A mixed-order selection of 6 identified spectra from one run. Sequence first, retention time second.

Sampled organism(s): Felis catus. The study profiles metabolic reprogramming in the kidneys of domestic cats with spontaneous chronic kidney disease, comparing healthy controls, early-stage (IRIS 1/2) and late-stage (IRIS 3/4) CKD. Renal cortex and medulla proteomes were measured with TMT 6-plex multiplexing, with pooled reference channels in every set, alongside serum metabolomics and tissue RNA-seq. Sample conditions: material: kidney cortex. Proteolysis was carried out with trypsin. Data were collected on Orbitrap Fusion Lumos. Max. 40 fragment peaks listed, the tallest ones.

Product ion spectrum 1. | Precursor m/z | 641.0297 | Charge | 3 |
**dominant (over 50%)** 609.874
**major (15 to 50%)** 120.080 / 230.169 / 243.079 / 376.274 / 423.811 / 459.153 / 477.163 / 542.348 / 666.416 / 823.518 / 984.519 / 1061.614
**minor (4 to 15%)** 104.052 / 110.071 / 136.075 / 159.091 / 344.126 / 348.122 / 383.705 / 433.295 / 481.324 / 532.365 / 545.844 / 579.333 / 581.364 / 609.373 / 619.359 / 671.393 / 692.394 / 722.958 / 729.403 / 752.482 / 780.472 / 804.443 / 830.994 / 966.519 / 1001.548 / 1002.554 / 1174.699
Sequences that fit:
  (+42.01)-SMTDLLGAEDIK(+229.16)K(+229.16) 99%
Matched peaks:
mz,ion
376.274,y1 +K(+229.16)
423.811,y3++ +IK(+229.16)
481.324,y4++ +D
545.844,y5++ +E
581.364,y6++ +A
609.874,y7++ +G
666.416,y8++ +L
722.958,y9++ +L
780.472,y10++ +D
830.994,y11++ +T
477.163,b4
243.079,b2-H2O
344.126,b3-H2O
459.153,b4-H2O
348.122,int MTD
104.052,imm M
230.169,cleaved tag
Elution time: 135.2 minutes

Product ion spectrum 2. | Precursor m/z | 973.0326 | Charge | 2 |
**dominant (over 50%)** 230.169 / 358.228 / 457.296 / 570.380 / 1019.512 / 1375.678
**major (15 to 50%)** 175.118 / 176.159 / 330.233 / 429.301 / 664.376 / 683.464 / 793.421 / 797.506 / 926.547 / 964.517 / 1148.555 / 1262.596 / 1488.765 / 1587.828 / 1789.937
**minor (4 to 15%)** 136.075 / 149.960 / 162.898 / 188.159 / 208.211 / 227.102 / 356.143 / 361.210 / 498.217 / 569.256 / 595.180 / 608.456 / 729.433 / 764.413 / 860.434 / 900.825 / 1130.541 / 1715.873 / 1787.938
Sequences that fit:
  (+229.16)-QVLLNEPEEAAALYR 99%
Matched peaks:
mz,ion
175.118,y1 +R
664.376,y6
793.421,y7 +E
1019.512,y9 +PE
1148.555,y10 +E
1262.596,y11 +N
1375.678,y12 +L
1488.765,y13 +L
1587.828,y14 +V
358.228,b1 +(+229.16)-Q
457.296,b2 +V
570.380,b3 +L
683.464,b4 +L
797.506,b5 +N
926.547,b6 +E
1130.541,y10-H2O
330.233,a1
429.301,a2
964.517,parent-NH3++
227.102,int EP
356.143,int EPE
498.217,int PEEAA
569.256,int PEEAAA
136.075,imm Y
230.169,cleaved tag
Elution time: 120.3 minutes

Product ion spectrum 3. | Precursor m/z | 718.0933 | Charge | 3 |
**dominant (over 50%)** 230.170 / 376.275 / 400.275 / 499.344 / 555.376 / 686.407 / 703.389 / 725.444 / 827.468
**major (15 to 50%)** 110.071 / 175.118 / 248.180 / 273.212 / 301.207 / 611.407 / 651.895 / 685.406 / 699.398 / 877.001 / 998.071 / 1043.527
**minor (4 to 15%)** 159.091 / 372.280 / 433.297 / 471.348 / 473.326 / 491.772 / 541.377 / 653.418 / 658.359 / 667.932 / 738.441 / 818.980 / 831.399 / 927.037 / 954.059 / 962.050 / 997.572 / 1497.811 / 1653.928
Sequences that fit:
  (+229.16)-AVVPGVK(+229.16)PQDWISAAR 99%
Matched peaks:
mz,ion
175.118,y1 +R
703.389,y6
1043.527,y9 +PQD
1653.928,y13
827.468,y13++
877.001,y14++ +V
301.207,b1 +(+229.16)-A
400.275,b2 +V
499.344,b3 +V
653.418,b5 +PG
555.376,b7++ +VK(+229.16)
667.932,b9++ +PQ
725.444,b10++ +D
954.059,b14++
273.212,a1
372.280,a2
471.348,a3
611.407,int PGVK(+229.16)
159.091,imm W
230.170,cleaved tag
Elution time: 114.1 minutes

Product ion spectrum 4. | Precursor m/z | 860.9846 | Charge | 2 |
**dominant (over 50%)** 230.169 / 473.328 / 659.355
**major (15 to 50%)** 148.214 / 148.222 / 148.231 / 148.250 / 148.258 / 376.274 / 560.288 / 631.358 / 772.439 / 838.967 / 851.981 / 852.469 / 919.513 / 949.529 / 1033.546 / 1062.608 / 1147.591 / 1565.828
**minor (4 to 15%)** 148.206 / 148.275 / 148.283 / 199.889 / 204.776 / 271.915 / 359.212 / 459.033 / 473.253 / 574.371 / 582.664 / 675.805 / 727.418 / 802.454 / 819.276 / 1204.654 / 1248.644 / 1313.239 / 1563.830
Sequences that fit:
  (+229.16)-ENSVIFNNTPK(+229.16) 99%
Matched peaks:
mz,ion
376.274,y1 +K(+229.16)
473.328,y2 +P
574.371,y3 +T
802.454,y5 +NN
949.529,y6 +F
1062.608,y7 +I
359.212,b1 +(+229.16)-E
473.253,b2 +N
560.288,b3 +S
659.355,b4 +V
772.439,b5 +I
919.513,b6 +F
1033.546,b7 +N
1147.591,b8 +N
1248.644,b9 +T
631.358,a4
851.981,parent-H2O++
852.469,parent-NH3++
230.169,cleaved tag
Elution time: 68.3 minutes

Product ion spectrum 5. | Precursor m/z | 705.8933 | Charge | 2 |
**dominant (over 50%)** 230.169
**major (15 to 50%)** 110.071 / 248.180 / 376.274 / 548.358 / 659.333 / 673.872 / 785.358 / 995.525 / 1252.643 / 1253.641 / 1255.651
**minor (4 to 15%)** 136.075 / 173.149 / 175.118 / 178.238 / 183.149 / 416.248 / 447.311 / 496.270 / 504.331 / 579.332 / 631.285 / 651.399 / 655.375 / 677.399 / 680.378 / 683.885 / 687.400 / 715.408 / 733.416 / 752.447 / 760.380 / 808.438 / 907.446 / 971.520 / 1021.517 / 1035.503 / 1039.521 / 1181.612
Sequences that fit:
  (+229.16)-WNETFQK(+229.16) 99%
Matched peaks:
mz,ion
376.274,y1 +K(+229.16)
504.331,y2 +Q
651.399,y3 +F
752.447,y4 +T
995.525,y6 +NE
416.248,b1 +(+229.16)-W
659.333,b3 +NE
760.380,b4 +T
907.446,b5 +F
1035.503,b6 +Q
230.169,cleaved tag
Elution time: 79.8 minutes

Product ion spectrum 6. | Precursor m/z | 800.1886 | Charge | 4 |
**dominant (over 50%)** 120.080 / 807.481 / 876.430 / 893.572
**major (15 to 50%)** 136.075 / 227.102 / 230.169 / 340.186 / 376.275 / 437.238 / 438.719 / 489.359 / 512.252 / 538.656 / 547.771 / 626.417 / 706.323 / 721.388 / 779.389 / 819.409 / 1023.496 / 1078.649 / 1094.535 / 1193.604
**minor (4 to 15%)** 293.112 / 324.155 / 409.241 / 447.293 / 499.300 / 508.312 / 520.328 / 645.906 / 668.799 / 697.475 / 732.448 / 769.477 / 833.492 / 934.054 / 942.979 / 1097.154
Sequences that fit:
  (+229.16)-DMETIGFAVYEVPPELVGQPAVHLK(+229.16) 99%
Matched peaks:
mz,ion
376.275,y1 +K(+229.16)
489.359,y2 +L
626.417,y3 +H
893.572,y6 +PAV
447.293,y6++
1078.649,y8 +GQ
645.906,y10++ +LV
807.481,y13++ +PPE
538.656,y13+++
706.323,b4
819.409,b5 +I
876.430,b6 +G
1023.496,b7 +F
1094.535,b8 +A
1193.604,b9 +V
227.102,int PE
293.112,int YE
324.155,int PPE
340.186,int PEL
437.238,int PPEL
120.080,imm F
136.075,imm Y
230.169,cleaved tag
Elution time: 150.0 minutes